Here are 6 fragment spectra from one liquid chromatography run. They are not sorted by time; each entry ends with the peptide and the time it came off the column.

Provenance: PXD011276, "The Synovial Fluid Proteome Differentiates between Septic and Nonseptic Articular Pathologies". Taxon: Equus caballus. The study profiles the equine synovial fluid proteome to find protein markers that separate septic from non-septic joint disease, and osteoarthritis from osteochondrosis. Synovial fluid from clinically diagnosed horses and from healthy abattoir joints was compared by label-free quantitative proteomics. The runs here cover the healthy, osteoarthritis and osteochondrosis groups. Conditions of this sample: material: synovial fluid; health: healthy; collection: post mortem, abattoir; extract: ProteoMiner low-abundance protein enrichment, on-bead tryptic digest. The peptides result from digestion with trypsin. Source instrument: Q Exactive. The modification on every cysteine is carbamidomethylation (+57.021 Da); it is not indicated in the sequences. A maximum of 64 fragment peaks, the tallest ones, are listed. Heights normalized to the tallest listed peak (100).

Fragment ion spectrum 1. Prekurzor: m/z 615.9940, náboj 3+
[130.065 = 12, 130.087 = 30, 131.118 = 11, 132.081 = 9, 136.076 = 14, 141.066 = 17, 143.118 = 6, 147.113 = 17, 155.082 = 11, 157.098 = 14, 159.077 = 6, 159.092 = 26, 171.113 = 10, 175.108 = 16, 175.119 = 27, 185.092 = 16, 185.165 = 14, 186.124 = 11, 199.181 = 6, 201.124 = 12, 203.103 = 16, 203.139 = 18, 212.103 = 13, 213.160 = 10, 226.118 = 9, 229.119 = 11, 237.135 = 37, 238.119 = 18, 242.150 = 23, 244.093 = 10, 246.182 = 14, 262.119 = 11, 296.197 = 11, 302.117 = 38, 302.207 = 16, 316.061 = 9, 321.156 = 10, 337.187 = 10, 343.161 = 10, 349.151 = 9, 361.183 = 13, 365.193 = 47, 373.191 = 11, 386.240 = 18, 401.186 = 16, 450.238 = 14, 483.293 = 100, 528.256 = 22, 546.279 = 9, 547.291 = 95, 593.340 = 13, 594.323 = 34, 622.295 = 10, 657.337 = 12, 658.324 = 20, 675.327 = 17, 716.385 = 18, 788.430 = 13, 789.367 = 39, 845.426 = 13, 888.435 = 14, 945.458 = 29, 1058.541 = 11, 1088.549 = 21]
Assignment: VHQYFNVGLIQPGM[Oxidation]VK
P(correct): 99%
Matched peaks:
[130.065 = 12 unassigned, 130.087 = 30 y1-NH3, 131.118 = 11 unassigned, 132.081 = 9 unassigned, 136.076 = 14 imm Y, 141.066 = 17 unassigned, 143.118 = 6 unassigned, 147.113 = 17 y1, 155.082 = 11 unassigned, 157.098 = 14 unassigned, 159.077 = 6 unassigned, 159.092 = 26 unassigned, 171.113 = 10 unassigned, 175.108 = 16 unassigned, 175.119 = 27 unassigned, 185.092 = 16 unassigned, 185.165 = 14 unassigned, 186.124 = 11 unassigned, 199.181 = 6 unassigned, 201.124 = 12 unassigned, 203.103 = 16 unassigned, 203.139 = 18 unassigned, 212.103 = 13 unassigned, 213.160 = 10 unassigned, 226.118 = 9 unassigned, 229.119 = 11 unassigned, 237.135 = 37 b2, 238.119 = 18 unassigned, 242.150 = 23 unassigned, 244.093 = 10 unassigned, 246.182 = 14 y2, 262.119 = 11 unassigned, 296.197 = 11 unassigned, 302.117 = 38 internal PGM[Oxidation], 302.207 = 16 unassigned, 316.061 = 9 unassigned, 321.156 = 10 unassigned, 337.187 = 10 unassigned, 343.161 = 10 unassigned, 349.151 = 9 unassigned, 361.183 = 13 unassigned, 365.193 = 47 b3, 373.191 = 11 unassigned, 386.240 = 18 y4-CH4SO, 401.186 = 16 internal PGM[Oxidation]V, 450.238 = 14 y4, 483.293 = 100 y5-CH4SO, 528.256 = 22 b4, 546.279 = 9 unassigned, 547.291 = 95 y5, 593.340 = 13 unassigned, 594.323 = 34 unassigned, 622.295 = 10 unassigned, 657.337 = 12 unassigned, 658.324 = 20 y6-NH3, 675.327 = 17 b5, 716.385 = 18 unassigned, 788.430 = 13 y7, 789.367 = 39 b6, 845.426 = 13 unassigned, 888.435 = 14 b7, 945.458 = 29 b8, 1058.541 = 11 b9, 1088.549 = 21 unassigned]
Eluted at 42.3 min

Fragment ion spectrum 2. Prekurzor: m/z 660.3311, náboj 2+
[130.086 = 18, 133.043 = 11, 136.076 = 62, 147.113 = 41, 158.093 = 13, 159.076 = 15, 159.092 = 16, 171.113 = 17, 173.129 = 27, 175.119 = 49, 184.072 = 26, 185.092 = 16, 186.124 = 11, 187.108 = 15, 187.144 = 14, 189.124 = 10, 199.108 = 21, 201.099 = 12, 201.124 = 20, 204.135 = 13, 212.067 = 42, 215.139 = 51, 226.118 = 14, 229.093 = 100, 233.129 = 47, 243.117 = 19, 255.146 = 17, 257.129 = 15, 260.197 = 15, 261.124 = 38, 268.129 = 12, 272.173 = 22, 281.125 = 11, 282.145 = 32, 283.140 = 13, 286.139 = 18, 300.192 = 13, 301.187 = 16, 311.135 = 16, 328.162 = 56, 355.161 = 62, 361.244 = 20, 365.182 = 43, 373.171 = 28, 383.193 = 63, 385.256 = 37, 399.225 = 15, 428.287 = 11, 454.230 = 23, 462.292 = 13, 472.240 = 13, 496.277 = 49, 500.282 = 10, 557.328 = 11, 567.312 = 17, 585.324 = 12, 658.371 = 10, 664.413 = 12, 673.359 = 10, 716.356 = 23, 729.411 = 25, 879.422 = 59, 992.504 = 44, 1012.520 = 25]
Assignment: NNVIYSEDLPR
P(correct): 99%
Matched peaks:
[130.086 = 18 unassigned, 133.043 = 11 unassigned, 136.076 = 62 imm Y, 147.113 = 41 unassigned, 158.093 = 13 y1-NH3, 159.076 = 15 unassigned, 159.092 = 16 unassigned, 171.113 = 17 unassigned, 173.129 = 27 unassigned, 175.119 = 49 y1, 184.072 = 26 unassigned, 185.092 = 16 unassigned, 186.124 = 11 unassigned, 187.108 = 15 unassigned, 187.144 = 14 unassigned, 189.124 = 10 unassigned, 199.108 = 21 unassigned, 201.099 = 12 a2, 201.124 = 20 unassigned, 204.135 = 13 unassigned, 212.067 = 42 b2-NH3, 215.139 = 51 unassigned, 226.118 = 14 unassigned, 229.093 = 100 b2, 233.129 = 47 unassigned, 243.117 = 19 unassigned, 255.146 = 17 y2-NH3, 257.129 = 15 unassigned, 260.197 = 15 unassigned, 261.124 = 38 unassigned, 268.129 = 12 unassigned, 272.173 = 22 y2, 281.125 = 11 unassigned, 282.145 = 32 unassigned, 283.140 = 13 unassigned, 286.139 = 18 unassigned, 300.192 = 13 unassigned, 301.187 = 16 unassigned, 311.135 = 16 b3-NH3, 328.162 = 56 b3, 355.161 = 62 unassigned, 361.244 = 20 unassigned, 365.182 = 43 unassigned, 373.171 = 28 unassigned, 383.193 = 63 unassigned, 385.256 = 37 y3, 399.225 = 15 unassigned, 428.287 = 11 unassigned, 454.230 = 23 unassigned, 462.292 = 13 unassigned, 472.240 = 13 unassigned, 496.277 = 49 unassigned, 500.282 = 10 y4, 557.328 = 11 unassigned, 567.312 = 17 unassigned, 585.324 = 12 unassigned, 658.371 = 10 unassigned, 664.413 = 12 unassigned, 673.359 = 10 unassigned, 716.356 = 23 y6, 729.411 = 25 unassigned, 879.422 = 59 y7, 992.504 = 44 y8, 1012.520 = 25 unassigned]
Eluted at 36.2 min

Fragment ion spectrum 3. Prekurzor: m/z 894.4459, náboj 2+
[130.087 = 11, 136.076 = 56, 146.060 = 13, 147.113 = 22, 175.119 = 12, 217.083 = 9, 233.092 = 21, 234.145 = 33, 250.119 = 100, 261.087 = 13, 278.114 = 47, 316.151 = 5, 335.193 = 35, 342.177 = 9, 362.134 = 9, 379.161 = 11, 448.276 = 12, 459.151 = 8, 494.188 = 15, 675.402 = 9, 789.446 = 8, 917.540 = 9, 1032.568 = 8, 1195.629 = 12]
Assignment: NYTDVYDKNNLLTSK
P(correct): 99%
Matched peaks:
[130.087 = 11 y1-NH3, 136.076 = 56 imm Y, 146.060 = 13 unassigned, 147.113 = 22 y1, 175.119 = 12 unassigned, 217.083 = 9 internal TD, 233.092 = 21 unassigned, 234.145 = 33 y2, 250.119 = 100 a2, 261.087 = 13 b2-NH3, 278.114 = 47 b2, 316.151 = 5 internal TDV, 335.193 = 35 y3, 342.177 = 9 internal NNL, 362.134 = 9 b3-NH3, 379.161 = 11 b3, 448.276 = 12 y4, 459.151 = 8 unassigned, 494.188 = 15 b4, 675.402 = 9 y6, 789.446 = 8 y7, 917.540 = 9 y8, 1032.568 = 8 y9, 1195.629 = 12 y10]
Eluted at 35.6 min

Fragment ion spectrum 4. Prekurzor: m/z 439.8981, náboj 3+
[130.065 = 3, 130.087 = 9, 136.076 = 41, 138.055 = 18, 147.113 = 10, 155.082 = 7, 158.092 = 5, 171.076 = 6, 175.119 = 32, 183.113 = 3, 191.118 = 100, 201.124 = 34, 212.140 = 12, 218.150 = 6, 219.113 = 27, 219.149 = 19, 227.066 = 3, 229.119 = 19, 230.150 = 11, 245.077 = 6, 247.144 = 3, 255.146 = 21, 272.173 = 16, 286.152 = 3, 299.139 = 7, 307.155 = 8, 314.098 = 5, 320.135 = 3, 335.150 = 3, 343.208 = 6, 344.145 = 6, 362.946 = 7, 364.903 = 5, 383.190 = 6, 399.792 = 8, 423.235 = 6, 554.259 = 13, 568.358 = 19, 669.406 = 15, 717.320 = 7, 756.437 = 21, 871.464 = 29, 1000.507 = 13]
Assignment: AFVEDSTKPAPR
P(correct): 99%
Matched peaks:
[130.065 = 3 unassigned, 130.087 = 9 unassigned, 136.076 = 41 unassigned, 138.055 = 18 unassigned, 147.113 = 10 unassigned, 155.082 = 7 unassigned, 158.092 = 5 y1-NH3, 171.076 = 6 unassigned, 175.119 = 32 y1, 183.113 = 3 unassigned, 191.118 = 100 a2, 201.124 = 34 internal VE-CO, 212.140 = 12 internal TK-H2O, 218.150 = 6 unassigned, 219.113 = 27 b2, 219.149 = 19 internal FV-CO, 227.066 = 3 internal ED-H2O, 229.119 = 19 internal VE, 230.150 = 11 internal TK, 245.077 = 6 internal ED, 247.144 = 3 internal FV, 255.146 = 21 y2-NH3, 272.173 = 16 y2, 286.152 = 3 unassigned, 299.139 = 7 unassigned, 307.155 = 8 unassigned, 314.098 = 5 unassigned, 320.135 = 3 unassigned, 335.150 = 3 unassigned, 343.208 = 6 y3, 344.145 = 6 internal VED, 362.946 = 7 unassigned, 364.903 = 5 unassigned, 383.190 = 6 unassigned, 399.792 = 8 unassigned, 423.235 = 6 y4-NH3, 554.259 = 13 unassigned, 568.358 = 19 y5, 669.406 = 15 y6, 717.320 = 7 unassigned, 756.437 = 21 y7, 871.464 = 29 y8, 1000.507 = 13 y9]
Eluted at 20.7 min

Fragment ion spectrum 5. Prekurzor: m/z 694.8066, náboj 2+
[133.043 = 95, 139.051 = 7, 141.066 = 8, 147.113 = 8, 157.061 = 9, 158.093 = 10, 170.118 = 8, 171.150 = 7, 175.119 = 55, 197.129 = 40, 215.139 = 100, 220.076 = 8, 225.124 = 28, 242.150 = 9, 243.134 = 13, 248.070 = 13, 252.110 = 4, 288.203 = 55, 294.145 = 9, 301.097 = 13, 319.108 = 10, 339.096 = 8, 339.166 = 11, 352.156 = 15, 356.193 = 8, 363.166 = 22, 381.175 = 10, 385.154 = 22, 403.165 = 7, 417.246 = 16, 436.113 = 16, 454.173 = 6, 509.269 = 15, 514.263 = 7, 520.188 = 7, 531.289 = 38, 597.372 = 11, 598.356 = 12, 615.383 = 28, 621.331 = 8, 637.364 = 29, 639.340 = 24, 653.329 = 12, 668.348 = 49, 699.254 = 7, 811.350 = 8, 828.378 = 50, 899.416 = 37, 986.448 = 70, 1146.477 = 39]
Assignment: ELCSACHNELR
P(correct): 99%
Matched peaks:
[133.043 = 95 imm C(cam), 139.051 = 7 unassigned, 141.066 = 8 unassigned, 147.113 = 8 unassigned, 157.061 = 9 unassigned, 158.093 = 10 y1-NH3, 170.118 = 8 unassigned, 171.150 = 7 unassigned, 175.119 = 55 y1, 197.129 = 40 unassigned, 215.139 = 100 a2, 220.076 = 8 internal CS-CO, 225.124 = 28 b2-H2O, 242.150 = 9 unassigned, 243.134 = 13 b2, 248.070 = 13 internal CS, 252.110 = 4 internal HN, 288.203 = 55 y2, 294.145 = 9 unassigned, 301.097 = 13 internal CSA-H2O, 319.108 = 10 internal CSA, 339.096 = 8 unassigned, 339.166 = 11 unassigned, 352.156 = 15 unassigned, 356.193 = 8 unassigned, 363.166 = 22 unassigned, 381.175 = 10 unassigned, 385.154 = 22 b3-H2O, 403.165 = 7 b3, 417.246 = 16 y3, 436.113 = 16 unassigned, 454.173 = 6 unassigned, 509.269 = 15 unassigned, 514.263 = 7 y4-NH3, 520.188 = 7 unassigned, 531.289 = 38 y4, 597.372 = 11 unassigned, 598.356 = 12 unassigned, 615.383 = 28 unassigned, 621.331 = 8 unassigned, 637.364 = 29 unassigned, 639.340 = 24 unassigned, 653.329 = 12 unassigned, 668.348 = 49 y5, 699.254 = 7 unassigned, 811.350 = 8 y6-NH3, 828.378 = 50 y6, 899.416 = 37 y7, 986.448 = 70 y8, 1146.477 = 39 y9]
Eluted at 19.4 min

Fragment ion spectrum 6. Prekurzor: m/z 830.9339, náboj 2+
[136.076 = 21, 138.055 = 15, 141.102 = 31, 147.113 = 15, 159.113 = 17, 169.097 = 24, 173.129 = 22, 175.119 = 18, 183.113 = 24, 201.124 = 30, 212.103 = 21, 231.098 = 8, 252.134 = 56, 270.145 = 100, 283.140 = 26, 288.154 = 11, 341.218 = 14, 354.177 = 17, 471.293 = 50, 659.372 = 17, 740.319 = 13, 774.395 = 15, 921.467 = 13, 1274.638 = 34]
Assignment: ISSVPANAFDSTPNLK
P(correct): 99%
Matched peaks:
[136.076 = 21 unassigned, 138.055 = 15 unassigned, 141.102 = 31 internal PA-CO, 147.113 = 15 y1, 159.113 = 17 unassigned, 169.097 = 24 internal PA, 173.129 = 22 a2, 175.119 = 18 unassigned, 183.113 = 24 b2-H2O, 201.124 = 30 b2, 212.103 = 21 internal PN, 231.098 = 8 unassigned, 252.134 = 56 unassigned, 270.145 = 100 b3-H2O, 283.140 = 26 internal PAN, 288.154 = 11 b3, 341.218 = 14 unassigned, 354.177 = 17 internal PANA, 471.293 = 50 y4, 659.372 = 17 y6, 740.319 = 13 unassigned, 774.395 = 15 y7, 921.467 = 13 y8, 1274.638 = 34 y12]
Eluted at 41.0 min